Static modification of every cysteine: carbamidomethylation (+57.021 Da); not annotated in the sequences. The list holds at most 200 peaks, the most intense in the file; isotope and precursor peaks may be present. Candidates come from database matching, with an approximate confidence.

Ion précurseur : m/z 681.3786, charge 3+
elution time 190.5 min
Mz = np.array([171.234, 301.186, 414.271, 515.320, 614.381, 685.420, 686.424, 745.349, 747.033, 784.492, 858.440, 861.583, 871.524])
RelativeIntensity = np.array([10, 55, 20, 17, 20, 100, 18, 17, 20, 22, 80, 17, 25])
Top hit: ALEKGMDILAESVAVTLGPK
Estimated confidence: 90%
Alternatives: none close
PTMs: none
Monoisotopic mass: 2041.1129 Da
Mass error: +0.5 ppm
Intensity explained: 89%
Stretches of unproven order: A1-D7, L9-E11, G18-K20
Explained peaks: [(301.186, "y3"), (414.271, "y4"), (515.320, "y5"), (614.381, "y6"), (685.420, "y7"), (784.492, "y8"), (871.524, "y9"), (745.349, "b7"), (858.440, "b8"), (686.424, "y7 isotope")]

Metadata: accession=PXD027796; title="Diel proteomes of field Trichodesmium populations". Sample details: organism: Trichodesmium; material: colonies of mixed morphology; setting: open ocean surface, subtropical Atlantic; extract: SDS protein extract, tryptic digest. The enzyme used for digestion was trypsin. Mass spectrometer used: Q Exactive HF.